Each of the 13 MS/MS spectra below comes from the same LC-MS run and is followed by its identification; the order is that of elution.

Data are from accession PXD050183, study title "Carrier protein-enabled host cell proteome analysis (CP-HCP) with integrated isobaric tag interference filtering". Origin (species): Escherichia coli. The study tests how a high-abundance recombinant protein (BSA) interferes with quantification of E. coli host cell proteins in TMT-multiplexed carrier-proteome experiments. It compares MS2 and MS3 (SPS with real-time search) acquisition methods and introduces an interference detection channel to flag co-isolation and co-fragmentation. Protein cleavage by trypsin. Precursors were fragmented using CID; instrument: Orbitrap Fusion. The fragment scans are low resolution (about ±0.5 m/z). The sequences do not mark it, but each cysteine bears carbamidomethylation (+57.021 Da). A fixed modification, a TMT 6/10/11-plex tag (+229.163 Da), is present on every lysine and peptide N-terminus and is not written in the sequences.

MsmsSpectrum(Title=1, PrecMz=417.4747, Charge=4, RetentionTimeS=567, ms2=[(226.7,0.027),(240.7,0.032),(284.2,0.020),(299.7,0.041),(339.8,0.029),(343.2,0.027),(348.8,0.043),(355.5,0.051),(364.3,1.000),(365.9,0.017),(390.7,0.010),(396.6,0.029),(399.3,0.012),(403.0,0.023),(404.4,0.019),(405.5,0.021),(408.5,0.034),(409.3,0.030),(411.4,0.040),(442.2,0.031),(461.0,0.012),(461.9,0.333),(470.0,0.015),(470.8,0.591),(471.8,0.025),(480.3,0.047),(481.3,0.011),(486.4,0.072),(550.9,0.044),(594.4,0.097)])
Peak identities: 364.3 is y6++, 486.4 is y8++ +ED, 550.9 is y9++ +E, 594.4 is y10++ +S, 343.2 is b1 +I, 480.3 is b2 +H, 470.8 is b6++, 461.9 is b6-H2O++, 481.3 is b2 M+1
Interpretation: IHSEEDERPIGR (prob. 99%)
Modifications: only the fixed ones
Molecular formula: C67[13C]4H116N21[15N]O24
Explained intensity: 80%
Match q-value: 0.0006
From protein: DNA-directed RNA polymerase subunit alpha (rpoA, P0A7Z6)
Protein positions: 159-170

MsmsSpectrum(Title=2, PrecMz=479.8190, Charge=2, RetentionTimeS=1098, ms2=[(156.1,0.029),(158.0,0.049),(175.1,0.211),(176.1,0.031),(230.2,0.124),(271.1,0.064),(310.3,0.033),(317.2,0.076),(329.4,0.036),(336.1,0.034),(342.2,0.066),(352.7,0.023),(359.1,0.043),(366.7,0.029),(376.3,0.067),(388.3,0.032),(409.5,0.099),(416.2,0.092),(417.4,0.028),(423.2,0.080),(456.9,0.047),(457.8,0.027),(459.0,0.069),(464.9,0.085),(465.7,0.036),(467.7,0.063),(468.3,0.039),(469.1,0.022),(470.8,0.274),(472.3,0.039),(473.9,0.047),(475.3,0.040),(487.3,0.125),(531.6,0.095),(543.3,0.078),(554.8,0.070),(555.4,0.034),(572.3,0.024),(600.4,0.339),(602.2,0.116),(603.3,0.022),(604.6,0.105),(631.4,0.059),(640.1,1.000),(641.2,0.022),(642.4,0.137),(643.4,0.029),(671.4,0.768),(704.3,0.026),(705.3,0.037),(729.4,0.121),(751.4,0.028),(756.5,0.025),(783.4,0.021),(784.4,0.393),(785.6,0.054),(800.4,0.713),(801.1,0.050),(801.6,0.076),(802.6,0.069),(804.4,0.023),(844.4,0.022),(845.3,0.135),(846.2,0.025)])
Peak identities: 175.1 is y1 +R, 472.3 is y4 +IAL, 543.3 is y5 +A, 642.4 is y6 +V, 317.2 is b1 +S, 416.2 is b2 +V, 487.3 is b3 +A, 600.4 is b4 +I, 671.4 is b5 +A, 784.4 is b6 +L, 158.0 is y1-NH3, 271.1 is y2-NH3, 342.2 is y3-NH3, 388.3 is a2, 756.5 is a6, 470.8 is p-H2O++, 417.4 is b2 M+1, 785.6 is b6 M+1
Interpretation: SVAIALR (prob. 99%)
Modifications: only the fixed ones
Molecular formula: C40[13C]4H80N11[15N]O11
Explained intensity: 41%
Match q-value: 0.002
From protein: ATP-dependent protease ATPase subunit HslU (hslU, P0A6H6)
Protein positions: 26-32

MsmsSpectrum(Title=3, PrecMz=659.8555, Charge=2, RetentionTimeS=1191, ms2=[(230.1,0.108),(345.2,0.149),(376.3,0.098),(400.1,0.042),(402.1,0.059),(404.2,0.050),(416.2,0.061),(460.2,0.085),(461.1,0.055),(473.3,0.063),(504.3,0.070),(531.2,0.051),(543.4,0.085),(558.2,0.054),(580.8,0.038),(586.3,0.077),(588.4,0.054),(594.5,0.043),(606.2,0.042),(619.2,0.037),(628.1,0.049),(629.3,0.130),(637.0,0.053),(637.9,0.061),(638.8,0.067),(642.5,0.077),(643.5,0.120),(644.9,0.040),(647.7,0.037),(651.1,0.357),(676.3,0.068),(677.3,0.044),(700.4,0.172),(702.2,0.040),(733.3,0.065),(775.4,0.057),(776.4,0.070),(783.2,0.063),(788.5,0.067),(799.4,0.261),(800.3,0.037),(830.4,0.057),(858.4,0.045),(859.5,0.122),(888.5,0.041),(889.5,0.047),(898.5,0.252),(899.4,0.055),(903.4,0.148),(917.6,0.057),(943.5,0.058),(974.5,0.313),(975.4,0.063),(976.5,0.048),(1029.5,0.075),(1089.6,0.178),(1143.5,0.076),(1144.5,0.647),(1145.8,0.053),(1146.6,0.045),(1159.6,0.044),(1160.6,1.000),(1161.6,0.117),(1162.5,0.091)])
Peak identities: 619.2 is y5, 733.3 is y6 +N, 903.4 is y8 +GL, 974.5 is y9 +A, 345.2 is b1 +D, 416.2 is b2 +A, 473.3 is b3 +G, 586.3 is b4 +L, 700.4 is b5 +N, 799.4 is b6 +V, 898.5 is b7 +V, 1029.5 is b8 +M, 1144.5 is b9 +D, 404.2 is y3-NH3, 651.1 is p-H2O++, 800.3 is b6 M+1, 899.4 is b7 M+1, 975.4 is y9 M+1
Interpretation: DAGLNVVMDR (prob. 99%)
Modifications: only the fixed ones
Molecular formula: C52[13C]4H96N15[15N]O18S
Explained intensity: 42%
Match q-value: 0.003
From protein: Uncharacterized protein YccU (yccU, P75874)
Protein positions: 115-124

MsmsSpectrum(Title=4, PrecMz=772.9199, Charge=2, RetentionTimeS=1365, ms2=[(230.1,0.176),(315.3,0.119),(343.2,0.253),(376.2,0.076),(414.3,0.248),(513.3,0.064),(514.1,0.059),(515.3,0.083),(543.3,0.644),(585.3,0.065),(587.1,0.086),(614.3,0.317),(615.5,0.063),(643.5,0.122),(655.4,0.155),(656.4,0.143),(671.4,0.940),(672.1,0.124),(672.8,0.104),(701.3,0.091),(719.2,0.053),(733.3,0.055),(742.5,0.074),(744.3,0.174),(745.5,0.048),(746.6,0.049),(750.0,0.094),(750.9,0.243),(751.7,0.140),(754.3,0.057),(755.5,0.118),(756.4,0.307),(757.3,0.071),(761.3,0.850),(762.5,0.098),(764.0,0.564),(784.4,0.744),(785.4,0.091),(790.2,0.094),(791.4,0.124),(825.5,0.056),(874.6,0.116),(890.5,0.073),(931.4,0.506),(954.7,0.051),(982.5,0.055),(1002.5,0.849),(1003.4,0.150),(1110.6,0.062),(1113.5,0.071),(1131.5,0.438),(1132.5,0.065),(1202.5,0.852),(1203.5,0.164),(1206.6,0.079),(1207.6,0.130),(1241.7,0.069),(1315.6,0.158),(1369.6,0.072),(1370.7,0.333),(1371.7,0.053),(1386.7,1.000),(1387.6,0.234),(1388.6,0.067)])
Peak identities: 761.3 is y6, 874.6 is y7 +I, 931.4 is y8 +G, 1002.5 is y9 +A, 1131.5 is y10 +E, 1202.5 is y11 +A, 343.2 is b1 +L, 414.3 is b2 +A, 543.3 is b3 +E, 614.3 is b4 +A, 671.4 is b5 +G, 784.4 is b6 +I, 982.5 is b8 +PT, 1110.6 is b9 +Q, 1241.7 is b10 +M, 1370.7 is b11 +E, 744.3 is y6-NH3, 1113.5 is y10-H2O, 315.3 is a1, 515.3 is a3, 764.0 is p-H2O++, 615.5 is b4 M+1, 762.5 is y6 M+1, 785.4 is b6 M+1, 1003.4 is y9 M+1, 1132.5 is y10 M+1, 1203.5 is y11 M+1, 1371.7 is b11 M+1
Interpretation: LAEAGIPTQMER (prob. 99%)
Modifications: only the fixed ones
Molecular formula: C63[13C]4H114N17[15N]O21S
Explained intensity: 66%
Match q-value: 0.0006
From protein: Phosphoribosylaminoimidazole-succinocarboxamide synthase (purC, P0A7D9)
Protein positions: 61-72

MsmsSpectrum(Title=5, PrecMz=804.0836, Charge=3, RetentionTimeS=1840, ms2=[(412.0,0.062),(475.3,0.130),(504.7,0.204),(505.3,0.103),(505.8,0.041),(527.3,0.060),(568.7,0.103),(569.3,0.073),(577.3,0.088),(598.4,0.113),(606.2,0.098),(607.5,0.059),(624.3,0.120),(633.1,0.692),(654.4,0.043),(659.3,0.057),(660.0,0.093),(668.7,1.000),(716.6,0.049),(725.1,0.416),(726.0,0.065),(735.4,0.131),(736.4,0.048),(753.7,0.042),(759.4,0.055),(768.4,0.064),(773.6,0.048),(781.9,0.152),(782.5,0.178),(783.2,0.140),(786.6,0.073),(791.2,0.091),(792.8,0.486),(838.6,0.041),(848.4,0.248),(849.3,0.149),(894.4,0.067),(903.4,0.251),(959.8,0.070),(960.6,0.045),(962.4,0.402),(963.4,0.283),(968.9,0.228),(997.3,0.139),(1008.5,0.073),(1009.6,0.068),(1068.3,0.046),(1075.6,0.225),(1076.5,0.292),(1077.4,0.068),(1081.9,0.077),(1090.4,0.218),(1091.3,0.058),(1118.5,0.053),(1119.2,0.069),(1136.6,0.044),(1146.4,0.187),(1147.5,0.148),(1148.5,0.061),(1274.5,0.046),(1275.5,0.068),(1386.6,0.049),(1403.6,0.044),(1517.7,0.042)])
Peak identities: 475.3 is y4, 606.2 is y5 +M, 791.2 is y7 +GQ, 848.4 is y8 +G, 962.4 is y9 +N, 1075.6 is y10 +L, 1146.4 is y11 +A, 1274.5 is y12 +Q, 1517.7 is y14 +DQ, 759.4 is y14++, 838.6 is y16++ +SA, 527.3 is b3 +LAI, 598.4 is b4 +A, 735.4 is b5 +H, 1008.5 is b8 +SAD, 504.7 is b8++, 1136.6 is b9 +Q, 568.7 is b9++, 633.1 is b10++ +Q, 668.7 is b11++ +A, 725.1 is b12++ +L, 781.9 is b13++ +N, 903.4 is b16++ +GGQ, 968.9 is b17++ +M, 997.3 is b18++ +G, 1090.4 is b19++ +W, 624.3 is b10-NH3++ or b10-H2O++, 736.4 is b5 M+1, 849.3 is y8 M+1, 963.4 is y9 M+1, 1147.5 is y11 M+1
Interpretation: LAIAHSADQQALNGGQMGWGR (prob. 99%)
Modifications: only the fixed ones
Molecular formula: C100[13C]4H165N32[15N]O31S
Explained intensity: 68%
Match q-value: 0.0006
From protein: Chaperone SurA (surA, P0ABZ8)
Protein positions: 215-235

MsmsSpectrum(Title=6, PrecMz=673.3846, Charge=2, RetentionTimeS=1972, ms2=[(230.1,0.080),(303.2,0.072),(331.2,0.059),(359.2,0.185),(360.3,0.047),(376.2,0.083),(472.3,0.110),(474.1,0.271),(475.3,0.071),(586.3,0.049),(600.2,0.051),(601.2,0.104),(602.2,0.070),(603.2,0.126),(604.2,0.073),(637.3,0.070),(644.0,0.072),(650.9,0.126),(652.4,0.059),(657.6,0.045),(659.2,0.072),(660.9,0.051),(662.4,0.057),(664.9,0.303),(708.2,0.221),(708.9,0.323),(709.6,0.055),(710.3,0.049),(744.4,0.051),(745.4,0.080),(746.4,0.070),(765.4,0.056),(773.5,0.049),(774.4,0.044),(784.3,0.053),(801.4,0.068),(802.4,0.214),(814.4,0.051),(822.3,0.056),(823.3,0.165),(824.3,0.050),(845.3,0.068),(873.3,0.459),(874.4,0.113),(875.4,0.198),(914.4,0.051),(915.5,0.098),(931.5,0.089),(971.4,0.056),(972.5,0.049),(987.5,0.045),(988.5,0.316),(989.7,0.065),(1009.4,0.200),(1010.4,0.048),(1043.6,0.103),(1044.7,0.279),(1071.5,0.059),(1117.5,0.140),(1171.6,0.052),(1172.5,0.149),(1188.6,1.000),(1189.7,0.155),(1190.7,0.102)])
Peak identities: 303.2 is y3 +AGR, 745.4 is y7, 874.4 is y8 +E, 987.5 is y9 +I, 359.2 is b1 +E, 472.3 is b2 +I, 601.2 is b3 +E, 801.4 is b5 +SI, 914.4 is b6 +I, 1043.6 is b7 +E, 1171.6 is b9 +AG, 331.2 is a1, 773.5 is a5, 360.3 is b1 M+1
Interpretation: EIESIIEAGR (prob. 90%)
Modifications: only the fixed ones
Molecular formula: C55[13C]4H101N14[15N]O20
Explained intensity: 14%
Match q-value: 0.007
From protein: Ribosomal large subunit pseudouridine synthase B (rluB, Q8X4Q8)
Protein positions: 19-28

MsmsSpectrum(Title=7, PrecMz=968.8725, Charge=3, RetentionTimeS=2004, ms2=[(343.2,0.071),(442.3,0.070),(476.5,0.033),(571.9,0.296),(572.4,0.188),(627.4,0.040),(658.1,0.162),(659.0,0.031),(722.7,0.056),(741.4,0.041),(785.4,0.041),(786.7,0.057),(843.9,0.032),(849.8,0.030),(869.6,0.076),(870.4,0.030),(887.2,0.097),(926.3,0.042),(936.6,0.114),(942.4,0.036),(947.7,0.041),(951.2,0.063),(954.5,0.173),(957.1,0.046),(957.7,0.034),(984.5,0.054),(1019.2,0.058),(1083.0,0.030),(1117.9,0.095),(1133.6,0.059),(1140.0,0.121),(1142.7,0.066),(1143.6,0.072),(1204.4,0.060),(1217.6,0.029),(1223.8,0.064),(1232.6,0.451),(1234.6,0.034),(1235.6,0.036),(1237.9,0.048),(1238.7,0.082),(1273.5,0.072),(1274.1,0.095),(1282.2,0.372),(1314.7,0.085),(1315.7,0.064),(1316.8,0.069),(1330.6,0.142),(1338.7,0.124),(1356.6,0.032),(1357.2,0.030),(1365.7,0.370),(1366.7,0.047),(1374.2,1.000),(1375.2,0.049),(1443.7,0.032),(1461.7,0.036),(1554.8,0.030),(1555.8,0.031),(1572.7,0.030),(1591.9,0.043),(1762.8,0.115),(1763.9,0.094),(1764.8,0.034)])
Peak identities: 785.4 is y7, 1142.7 is y8 +K, 571.9 is y8++, 1314.7 is y10 +GD, 658.1 is y10++, 1140.0 is y18++, 1232.6 is y20++ +GQ, 1282.2 is y21++ +V, 343.2 is b1 +L, 442.3 is b2 +V, 627.4 is b4 +GQ, 741.4 is b5 +N, 869.6 is b6 +Q, 1133.6 is b8 +TY, 1234.6 is b9 +T, 1461.7 is b11 +VQ, 1762.8 is b14 +EGD, 1117.9 is b16++ +KN, 1274.1 is b19++ +LQA, 1330.6 is b20++ +I, 1365.7 is b21++ +A, 1554.8 is y12-NH3, 1217.6 is b9-NH3, 870.4 is b6 M+1, 1555.8 is y12-NH3 M+1, 1763.9 is b14 M+1
Interpretation: LVGQNQTYTVQEGDKNLQAIAR (prob. 99%)
Modifications: only the fixed ones
Molecular formula: C120[13C]8H212N34[15N]2O40
Explained intensity: 49%
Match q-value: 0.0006
From protein: Probable L,D-transpeptidase YnhG (ynhG, P76193)
Protein positions: 35-56

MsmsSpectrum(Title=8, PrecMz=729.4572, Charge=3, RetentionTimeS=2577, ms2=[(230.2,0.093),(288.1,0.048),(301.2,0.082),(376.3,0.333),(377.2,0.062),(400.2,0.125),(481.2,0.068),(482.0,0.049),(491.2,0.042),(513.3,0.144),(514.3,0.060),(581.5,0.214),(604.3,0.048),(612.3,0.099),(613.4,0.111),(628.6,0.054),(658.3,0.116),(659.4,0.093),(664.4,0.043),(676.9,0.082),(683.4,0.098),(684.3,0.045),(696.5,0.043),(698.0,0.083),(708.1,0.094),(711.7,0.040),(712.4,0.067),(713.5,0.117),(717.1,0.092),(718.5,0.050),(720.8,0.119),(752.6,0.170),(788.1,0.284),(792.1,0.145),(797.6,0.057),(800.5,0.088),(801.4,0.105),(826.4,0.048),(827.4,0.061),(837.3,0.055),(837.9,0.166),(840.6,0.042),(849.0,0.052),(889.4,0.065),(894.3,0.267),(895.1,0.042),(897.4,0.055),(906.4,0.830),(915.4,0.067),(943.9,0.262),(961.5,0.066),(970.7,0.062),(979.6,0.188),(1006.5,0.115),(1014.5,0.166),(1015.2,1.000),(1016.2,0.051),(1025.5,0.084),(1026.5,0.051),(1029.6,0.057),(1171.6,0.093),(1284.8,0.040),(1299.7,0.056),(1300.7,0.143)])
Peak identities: 376.3 is y1 +K, 491.2 is y2 +D, 604.3 is y3 +L, 961.5 is y4 +K, 481.2 is y4++, 581.5 is y6++ +AE, 752.6 is y10++, 788.1 is y11++ +A, 837.9 is y12++ +V, 894.3 is y13++ +L, 943.9 is y14++ +V, 301.2 is b1 +A, 400.2 is b2 +V, 513.3 is b3 +L, 612.3 is b4 +V, 683.4 is b5 +A, 797.6 is b7 +GG, 1025.5 is b9 +VE, 613.4 is b11++ +AE, 792.1 is b12++ +K, 849.0 is b13++ +L, 906.4 is b14++ +D, 377.2 is y1 M+1, 514.3 is b3 M+1, 684.3 is b5 M+1, 1026.5 is b9 M+1
Interpretation: AVLVAGGVEAEKLDK (prob. 99%)
Modifications: only the fixed ones
Molecular formula: C90[13C]12H175N20[15N]3O28
Explained intensity: 51%
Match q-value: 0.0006
From protein: DNA-directed RNA polymerase subunit beta (rpoB, P0A8V4)
Protein positions: 977-991

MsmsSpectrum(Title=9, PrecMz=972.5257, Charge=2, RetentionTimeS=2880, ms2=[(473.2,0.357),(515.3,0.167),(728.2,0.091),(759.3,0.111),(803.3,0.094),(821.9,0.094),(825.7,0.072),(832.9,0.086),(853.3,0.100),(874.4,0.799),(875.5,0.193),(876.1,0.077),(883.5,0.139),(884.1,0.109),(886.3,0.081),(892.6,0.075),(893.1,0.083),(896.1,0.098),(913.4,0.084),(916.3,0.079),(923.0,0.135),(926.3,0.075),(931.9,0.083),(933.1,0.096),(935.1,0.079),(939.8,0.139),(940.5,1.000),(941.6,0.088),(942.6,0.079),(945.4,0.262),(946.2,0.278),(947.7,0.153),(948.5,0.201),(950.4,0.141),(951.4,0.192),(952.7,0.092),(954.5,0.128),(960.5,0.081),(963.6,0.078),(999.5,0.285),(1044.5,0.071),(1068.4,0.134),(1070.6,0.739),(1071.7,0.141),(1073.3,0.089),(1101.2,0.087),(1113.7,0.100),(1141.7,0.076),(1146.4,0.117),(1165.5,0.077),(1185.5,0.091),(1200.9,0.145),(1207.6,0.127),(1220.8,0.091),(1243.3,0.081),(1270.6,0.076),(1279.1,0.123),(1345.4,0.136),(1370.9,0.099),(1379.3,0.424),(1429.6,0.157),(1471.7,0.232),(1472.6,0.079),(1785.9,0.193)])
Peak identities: 473.2 is y2 +PK, 803.3 is y6, 999.5 is y8 +PV, 1070.6 is y9 +A, 1185.5 is y10 +D, 1429.6 is y12 +ML, 515.3 is b3 +GID, 759.3 is b5 +ML, 874.4 is b6 +D, 945.4 is b7 +A, 1141.7 is b9 +PV, 1471.7 is b13, 963.6 is p-H2O++, 875.5 is b6 M+1, 1071.7 is y9 M+1, 1472.6 is b13 M+1
Interpretation: GIDMLDAPVSGGEPK (prob. 90%)
Modifications: only the fixed ones
Molecular formula: C79[13C]8H144N18[15N]2O27S
Explained intensity: 37%
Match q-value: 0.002
From protein: 2-hydroxy-3-oxopropionate reductase (garR, P0ABQ2)
Protein positions: 112-126

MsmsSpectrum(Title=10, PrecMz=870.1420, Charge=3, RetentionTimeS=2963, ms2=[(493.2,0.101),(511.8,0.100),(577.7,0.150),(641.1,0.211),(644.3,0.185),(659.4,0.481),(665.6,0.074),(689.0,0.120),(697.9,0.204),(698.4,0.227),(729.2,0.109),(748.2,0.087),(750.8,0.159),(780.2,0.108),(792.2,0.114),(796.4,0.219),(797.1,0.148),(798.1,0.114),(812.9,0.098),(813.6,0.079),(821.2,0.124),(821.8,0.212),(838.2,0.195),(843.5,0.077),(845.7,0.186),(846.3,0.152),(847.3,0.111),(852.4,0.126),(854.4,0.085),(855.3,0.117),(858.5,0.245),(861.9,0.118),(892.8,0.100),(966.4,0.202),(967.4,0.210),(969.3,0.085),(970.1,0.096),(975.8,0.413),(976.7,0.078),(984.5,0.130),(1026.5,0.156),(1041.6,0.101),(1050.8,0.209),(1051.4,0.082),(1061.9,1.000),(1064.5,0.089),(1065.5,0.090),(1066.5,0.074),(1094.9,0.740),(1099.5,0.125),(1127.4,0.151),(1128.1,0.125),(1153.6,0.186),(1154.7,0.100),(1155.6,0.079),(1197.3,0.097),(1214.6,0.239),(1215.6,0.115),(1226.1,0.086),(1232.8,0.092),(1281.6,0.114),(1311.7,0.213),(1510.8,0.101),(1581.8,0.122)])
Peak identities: 659.4 is y4, 984.5 is y7 +PNN, 1099.5 is y8 +D, 1214.6 is y9 +D, 644.3 is b4, 854.4 is b6 +PI, 1153.6 is b9 +SVI, 1281.6 is b10 +Q, 697.9 is b11++ +I, 812.9 is b13++ +DD, 861.9 is b14++ +P, 975.8 is b16++ +NN, 967.4 is y7-NH3, 689.0 is b11-H2O++, 966.4 is y7-H2O or b16-H2O++, 1154.7 is b9 M+1, 1215.6 is y9 M+1
Interpretation: TNAQPISVIQIDDPNNPGEK (prob. 90%)
Modifications: only the fixed ones
Molecular formula: C107[13C]8H188N28[15N]2O38
Explained intensity: 29%
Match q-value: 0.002
From protein: Uncharacterized protein YebY (yebY, P64506)
Protein positions: 80-99

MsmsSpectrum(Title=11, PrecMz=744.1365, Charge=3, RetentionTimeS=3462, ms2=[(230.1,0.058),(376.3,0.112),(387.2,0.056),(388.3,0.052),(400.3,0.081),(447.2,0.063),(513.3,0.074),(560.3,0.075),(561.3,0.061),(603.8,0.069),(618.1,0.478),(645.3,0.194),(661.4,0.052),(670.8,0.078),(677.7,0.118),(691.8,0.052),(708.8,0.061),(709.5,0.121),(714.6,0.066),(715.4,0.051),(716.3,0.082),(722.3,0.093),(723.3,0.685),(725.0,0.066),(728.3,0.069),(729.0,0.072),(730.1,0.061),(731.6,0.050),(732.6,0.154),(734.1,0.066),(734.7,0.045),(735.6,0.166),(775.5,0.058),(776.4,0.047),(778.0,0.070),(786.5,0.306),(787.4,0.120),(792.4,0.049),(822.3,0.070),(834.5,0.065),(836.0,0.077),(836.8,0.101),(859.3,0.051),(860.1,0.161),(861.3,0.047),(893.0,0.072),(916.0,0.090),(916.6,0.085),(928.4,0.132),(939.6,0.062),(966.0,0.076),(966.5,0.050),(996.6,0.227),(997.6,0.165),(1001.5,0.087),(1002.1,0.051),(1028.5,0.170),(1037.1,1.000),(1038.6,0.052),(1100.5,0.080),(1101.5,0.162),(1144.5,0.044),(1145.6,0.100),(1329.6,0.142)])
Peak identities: 376.3 is y1 +K, 447.2 is y2 +A, 560.3 is y3 +L, 786.5 is y5 +PE, 996.6 is y7 +PL, 677.7 is y8++ +K, 734.7 is y9++ +N, 778.0 is y10++ +S, 916.0 is y12++ +IY, 400.3 is b2 +AV, 513.3 is b3 +I, 618.1 is b7++, 723.3 is b9++ +PL, 836.0 is b11++ +PE, 928.4 is b13++ +LA, 787.4 is y5 M+1, 997.6 is y7 M+1
Interpretation: AVIYSNKPLPELAK (prob. 99%)
Modifications: only the fixed ones
Molecular formula: C96[13C]12H179N20[15N]3O26
Explained intensity: 38%
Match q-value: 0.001
From protein: Protease 3 (ptrA, Q8X6M8)
Protein positions: 233-246

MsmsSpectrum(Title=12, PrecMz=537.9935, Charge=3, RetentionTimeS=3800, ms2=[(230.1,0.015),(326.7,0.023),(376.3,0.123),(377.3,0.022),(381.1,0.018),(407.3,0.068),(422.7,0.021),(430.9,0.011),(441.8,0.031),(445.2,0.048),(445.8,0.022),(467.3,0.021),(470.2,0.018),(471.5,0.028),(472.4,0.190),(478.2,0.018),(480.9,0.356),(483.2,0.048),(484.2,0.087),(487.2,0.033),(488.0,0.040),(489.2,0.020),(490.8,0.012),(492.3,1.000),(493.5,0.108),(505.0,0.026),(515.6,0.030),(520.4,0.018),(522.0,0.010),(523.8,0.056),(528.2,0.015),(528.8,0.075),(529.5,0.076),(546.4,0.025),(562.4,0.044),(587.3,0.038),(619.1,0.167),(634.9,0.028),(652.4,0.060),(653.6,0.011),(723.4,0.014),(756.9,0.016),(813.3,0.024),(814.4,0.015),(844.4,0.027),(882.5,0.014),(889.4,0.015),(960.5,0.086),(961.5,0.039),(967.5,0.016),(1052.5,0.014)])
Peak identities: 376.3 is y1 +K, 652.4 is y3 +IY, 326.7 is y3++, 467.3 is y6++ +PLA, 889.4 is b6, 445.2 is b6++, 960.5 is b7 +A, 480.9 is b7++, 619.1 is b9++ +IY, 653.6 is y3 M+1, 961.5 is b7 M+1
Interpretation: FTNSPLAIYK (prob. 85%) or something else (prob. 15%)
Modifications: only the fixed ones
Molecular formula: C71[13C]8H124N14[15N]2O19
Explained intensity: 28%
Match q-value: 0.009
From protein: UDP-galactopyranose mutase (glf, P37747)
Protein positions: 78-87

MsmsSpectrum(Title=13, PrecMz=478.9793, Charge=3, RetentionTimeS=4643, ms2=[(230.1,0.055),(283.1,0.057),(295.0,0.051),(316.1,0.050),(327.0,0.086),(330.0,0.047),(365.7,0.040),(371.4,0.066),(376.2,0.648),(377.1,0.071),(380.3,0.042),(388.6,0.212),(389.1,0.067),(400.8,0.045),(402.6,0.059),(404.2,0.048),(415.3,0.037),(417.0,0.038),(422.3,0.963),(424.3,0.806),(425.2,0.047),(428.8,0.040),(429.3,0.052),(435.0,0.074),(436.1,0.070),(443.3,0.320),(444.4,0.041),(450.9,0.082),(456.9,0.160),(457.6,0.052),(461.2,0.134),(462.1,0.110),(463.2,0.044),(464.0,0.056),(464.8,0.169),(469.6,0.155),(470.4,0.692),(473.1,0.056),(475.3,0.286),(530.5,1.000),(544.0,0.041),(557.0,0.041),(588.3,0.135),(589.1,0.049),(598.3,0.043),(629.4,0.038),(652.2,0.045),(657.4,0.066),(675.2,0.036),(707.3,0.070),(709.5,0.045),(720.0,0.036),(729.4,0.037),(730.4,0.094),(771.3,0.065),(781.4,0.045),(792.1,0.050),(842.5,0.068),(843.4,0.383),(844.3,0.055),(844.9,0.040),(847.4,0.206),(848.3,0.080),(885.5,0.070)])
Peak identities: 376.2 is y1 +K, 475.3 is y2 +V, 588.3 is y3 +L, 629.4 is b5, 388.6 is b6++ +F, 847.4 is b7 +A, 424.3 is b7++, 530.5 is b9++ +LV, 377.1 is y1 M+1, 589.1 is y3 M+1, 848.3 is b7 M+1
Interpretation: SAIGAFALVK (prob. 90%)
Modifications: only the fixed ones
Molecular formula: C62[13C]8H117N13[15N]2O16
Explained intensity: 39%
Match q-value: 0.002
From protein: N-acetylglucosamine repressor (nagC, P0AF22)
Protein positions: 382-391